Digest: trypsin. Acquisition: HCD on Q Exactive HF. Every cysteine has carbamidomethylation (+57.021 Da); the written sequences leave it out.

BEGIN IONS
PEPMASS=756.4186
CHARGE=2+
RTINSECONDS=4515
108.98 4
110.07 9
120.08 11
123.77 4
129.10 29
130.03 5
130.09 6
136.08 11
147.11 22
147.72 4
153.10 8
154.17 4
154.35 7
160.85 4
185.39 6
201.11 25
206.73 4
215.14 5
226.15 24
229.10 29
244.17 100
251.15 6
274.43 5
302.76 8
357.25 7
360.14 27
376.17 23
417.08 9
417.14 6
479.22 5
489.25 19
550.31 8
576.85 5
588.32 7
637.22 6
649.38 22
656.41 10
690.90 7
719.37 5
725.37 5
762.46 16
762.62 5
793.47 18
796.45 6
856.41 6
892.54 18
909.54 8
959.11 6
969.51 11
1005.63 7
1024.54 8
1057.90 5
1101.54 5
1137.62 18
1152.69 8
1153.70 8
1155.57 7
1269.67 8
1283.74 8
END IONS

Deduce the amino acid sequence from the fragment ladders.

The precursor m/z of 756.4186 at charge 2+ translates to a neutral mass of 1510.823 Da.

In the y series, reading runs from the C-terminus and begins at water plus a proton (19.018):
y1 147.11: +128.09 = K
y2 244.17: +97.06 = P
y3 357.25: +113.08 = L/I
y5 656.41: +299.16 = a gap that may be L/I + W (this step gives no order)
y6 793.47: +137.06 = H
y7 892.54: +99.07 = V
y8 1005.63: +113.09 = L/I
y9 1152.69: +147.06 = F
y10 1283.74: +131.05 = M
Delta (MH+ - last y): 228.09 = a gap that may be M + P, or N + N (this step gives no order)

b ladder as read from the N-terminus, with a proton (1.007) as the base:
b2 229.10: +228.09 = a gap that may be D + L/I, or E + V, or M + P, or N + N (this step gives no order)
b3 360.14: +131.04 = M
b 719.37: +359.23 = a gap, not read here
b 969.51: +250.14 = a gap that may be H + L/I (this step gives no order)

From b 969.51, y 656.41 and the neutral mass: 113.08 = L/I
From b 969.51, y 357.25 and the neutral mass: 186.08 = W

These singly charged ions give only part of the sequence: [gap 228.09]MFLVHLWLPK. I and L are not distinguished.

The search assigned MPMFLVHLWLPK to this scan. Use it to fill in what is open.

Gap 228.09 -> MP (228.093)
The whole peptide comes to 1510.819 Da, against 1510.823 measured.

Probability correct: 0.99
Annotated peaks: 110.07 [imm(H)], 120.08 [imm(F)], 129.10 [y1-H2O], 130.09 [y1-NH3], 147.11 [y1], 201.11 [a2], 226.15 [y2-H2O], 229.10 [b2], 244.17 [y2], 251.15 [internal-HL], 357.25 [y3], 360.14 [b3], 376.17 [internal-PMF], 489.25 [internal-PMFL], 550.31 [internal-HLWL], 576.85 [y9²⁺], 588.32 [internal-PMFLV], 656.41 [y5], 690.90 [y11²⁺], 719.37 [b6], 793.47 [y6], 856.41 [b7], 892.54 [y7], 969.51 [b8], 1005.63 [y8], 1152.69 [y9], 1155.57 [b9], 1283.74 [y10]